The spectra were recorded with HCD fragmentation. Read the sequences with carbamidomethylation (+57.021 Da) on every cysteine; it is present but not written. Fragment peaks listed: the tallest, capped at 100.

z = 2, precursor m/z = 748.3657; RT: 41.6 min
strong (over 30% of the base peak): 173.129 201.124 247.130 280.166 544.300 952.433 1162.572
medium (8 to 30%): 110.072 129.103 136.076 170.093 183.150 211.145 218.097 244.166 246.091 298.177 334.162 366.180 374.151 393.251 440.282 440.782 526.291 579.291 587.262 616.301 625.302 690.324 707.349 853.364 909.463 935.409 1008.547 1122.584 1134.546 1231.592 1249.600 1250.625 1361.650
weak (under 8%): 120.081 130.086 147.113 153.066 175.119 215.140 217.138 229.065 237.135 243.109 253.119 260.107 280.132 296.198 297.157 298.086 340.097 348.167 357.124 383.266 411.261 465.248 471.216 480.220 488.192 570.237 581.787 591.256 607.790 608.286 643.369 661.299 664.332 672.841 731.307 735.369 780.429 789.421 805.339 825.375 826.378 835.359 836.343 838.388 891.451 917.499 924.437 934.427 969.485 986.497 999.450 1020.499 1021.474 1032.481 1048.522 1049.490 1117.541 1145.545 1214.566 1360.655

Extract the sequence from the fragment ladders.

Neutral precursor mass: 1494.717 Da, from m/z 748.3657 at charge 2+.

The y series goes from the C-terminus, and its starting value is water plus a proton (19.018):
y2 247.130: +228.112 = tentatively D + L/I, or E + V, or M + P, order unknown
y3 334.162: +87.032 = S
y5 544.300: +210.138 = tentatively L/I + P, order unknown
y6 643.369: +99.069 = V
y7 780.429: +137.060 = H
y8 909.463: +129.034 = E
y9 1008.547: +99.084 = V
y10 1122.584: +114.037 = N
End of the y ladder to MH+: 373.14 = a gap, left open

b ladder, starting at 1.007 for a proton, read from the N-terminus:
b2 246.091: +245.084 = tentatively M + N, order unknown
b3 374.151: +128.060 = Q
b4 488.192: +114.041 = N
b5 587.262: +99.070 = V
b7 853.364: +266.102 = tentatively E + H, order unknown
b8 952.433: +99.069 = V
b9 1049.490: +97.057 = P
b10 1162.572: +113.082 = L/I
b11 1249.600: +87.028 = S
Going from the last b ion to the whole peptide (MH+ minus water): 228.11 = tentatively D + L/I, or E + V, order unknown

That gives {245.084}QNVEHVPLS{228.112}; these steps do not settle the rest. Each L may be isoleucine.

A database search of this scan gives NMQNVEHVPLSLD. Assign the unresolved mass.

245.084 Da is NM, whose residues add up to 245.083.
228.112 Da is LD, whose residues add up to 228.111.
The whole peptide comes to 1494.714 Da, against 1494.717 measured.

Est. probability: 99%
Interpreted peaks:
m/z 110.07: Imm-H
m/z 173.13: int(LS-CO)
m/z 183.15: int(PL-CO)
m/z 201.12: int(LS)
m/z 211.15: int(PL)
m/z 218.10: a2
m/z 229.07: b2-NH3
m/z 237.14: int(HV)
m/z 243.11: int(QN)
m/z 246.09: b2
m/z 247.13: y2
m/z 260.11: int(MQ)
m/z 280.17: int(PLS-H2O)
m/z 298.18: int(PLS)
m/z 334.16: y3
m/z 348.17: int(VEH-H2O)
m/z 357.12: b3-NH3
m/z 366.18: int(VEH)
m/z 374.15: b3
m/z 411.26: int(PLSL)
m/z 465.25: int(VEHV)
m/z 480.22: int(NVEH)
m/z 488.19: b4
m/z 526.29: y5-H2O
m/z 544.30: y5
m/z 570.24: b5-NH3
m/z 581.79: b10++
m/z 587.26: b5
m/z 616.30: b11-H2O++
m/z 625.30: b11++
m/z 643.37: y6
m/z 672.84: b12-H2O++
m/z 780.43: y7
m/z 835.36: b7-H2O
m/z 836.34: b7-NH3
m/z 853.36: b7
m/z 891.45: y8-H2O
m/z 909.46: y8
m/z 924.44: a8
m/z 934.43: b8-H2O
m/z 935.41: b8-NH3
m/z 952.43: b8
m/z 1008.55: y9
m/z 1049.49: b9
m/z 1122.58: y10
m/z 1145.55: b10-NH3
m/z 1162.57: b10
m/z 1231.59: b11-H2O
m/z 1249.60: b11